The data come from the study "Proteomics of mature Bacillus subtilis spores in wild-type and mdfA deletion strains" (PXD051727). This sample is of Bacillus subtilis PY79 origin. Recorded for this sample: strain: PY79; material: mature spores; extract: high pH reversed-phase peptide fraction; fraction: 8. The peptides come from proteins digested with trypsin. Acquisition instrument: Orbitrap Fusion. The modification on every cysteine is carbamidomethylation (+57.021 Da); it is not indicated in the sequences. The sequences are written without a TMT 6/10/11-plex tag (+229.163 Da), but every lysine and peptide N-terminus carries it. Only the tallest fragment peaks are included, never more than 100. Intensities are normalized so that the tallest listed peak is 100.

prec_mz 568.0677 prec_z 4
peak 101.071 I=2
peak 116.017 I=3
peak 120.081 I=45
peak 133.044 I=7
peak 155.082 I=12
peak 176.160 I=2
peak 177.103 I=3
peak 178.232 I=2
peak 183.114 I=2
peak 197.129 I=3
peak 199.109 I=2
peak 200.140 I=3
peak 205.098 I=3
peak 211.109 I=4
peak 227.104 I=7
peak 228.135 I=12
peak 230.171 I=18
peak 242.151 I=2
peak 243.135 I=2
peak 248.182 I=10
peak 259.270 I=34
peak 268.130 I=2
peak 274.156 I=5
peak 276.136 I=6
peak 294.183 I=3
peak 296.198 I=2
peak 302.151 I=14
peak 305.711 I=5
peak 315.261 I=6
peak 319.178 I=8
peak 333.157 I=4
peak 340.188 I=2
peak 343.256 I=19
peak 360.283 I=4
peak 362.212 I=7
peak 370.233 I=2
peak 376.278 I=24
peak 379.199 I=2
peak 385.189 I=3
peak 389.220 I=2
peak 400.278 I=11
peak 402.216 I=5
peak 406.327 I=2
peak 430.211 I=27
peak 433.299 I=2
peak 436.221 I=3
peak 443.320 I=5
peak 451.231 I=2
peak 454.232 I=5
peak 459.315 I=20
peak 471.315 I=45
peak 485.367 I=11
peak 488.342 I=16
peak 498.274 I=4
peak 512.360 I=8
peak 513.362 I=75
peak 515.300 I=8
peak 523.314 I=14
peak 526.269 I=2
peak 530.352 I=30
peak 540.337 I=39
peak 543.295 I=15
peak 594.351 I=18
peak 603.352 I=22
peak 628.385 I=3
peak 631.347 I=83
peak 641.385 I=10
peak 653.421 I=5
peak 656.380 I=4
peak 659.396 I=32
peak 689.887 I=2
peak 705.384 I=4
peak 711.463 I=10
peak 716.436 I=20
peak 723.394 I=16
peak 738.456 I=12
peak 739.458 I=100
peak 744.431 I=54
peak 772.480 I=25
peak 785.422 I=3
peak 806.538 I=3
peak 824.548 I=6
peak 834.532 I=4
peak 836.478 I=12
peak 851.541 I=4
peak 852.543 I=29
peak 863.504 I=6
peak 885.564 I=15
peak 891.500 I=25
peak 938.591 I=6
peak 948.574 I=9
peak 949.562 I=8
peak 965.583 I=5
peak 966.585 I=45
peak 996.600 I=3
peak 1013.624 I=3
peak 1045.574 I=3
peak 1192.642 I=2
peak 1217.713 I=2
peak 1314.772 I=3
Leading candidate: IQCLFPGFQLLEAM[Oxidation]K
Conf.: almost certain, 99%
PTMs: oxidation on M14
Elemental formula: C99[13C]8H171N21[15N]2O26S2
Monoisotopic mass: 2268.2416 Da
Precursor error: +0.0 ppm
Share of listed intensity explained: 52%
Cleavages seen: 13 of 14
From protein: Protein-arginine kinase (mcsB, P37570)
Location: 126-140
Organism: Bacillus subtilis
Precursor neutral mass: 2268.242 Da
Assigned peaks: 631.347 = b3+ | 744.431 = b4+ | 471.315 = b2+ | 120.081 = Imm-F | 659.396 = y4-CH4SO+ | 530.352 = y3-CH4SO+ | 430.211 = internal PGFQ | 772.480 = y5-CH4SO+ | 891.500 = b5+ | 376.278 = y1+ | 603.352 = a3+ | 459.315 = y2-CH4SO+ | 716.436 = a4+ | 343.256 = b1+ | 230.171 = whole tag | 594.351 = y3+ | 723.394 = y4+ | 885.564 = y6-CH4SO+ | 543.295 = internal PGFQL | 523.314 = y2+ | 302.151 = internal FPG | 836.478 = y5+ | 949.562 = y6+ | 133.044 = Imm-C(cam) | 863.504 = a5+ | 315.261 = a1+ | 443.320 = a2+ | 333.157 = internal GFQ | 656.380 = internal PGFQLL | 705.384 = y4-H2O+ | 1013.624 = y7-CH4SO+ | 1314.772 = y10-CH4SO+ | 1045.574 = b7+ | 689.887 = y10++ | 101.071 = Imm-Q | 1192.642 = b8+ | 1217.713 = y9-CH4SO+ | 389.220 = internal FQL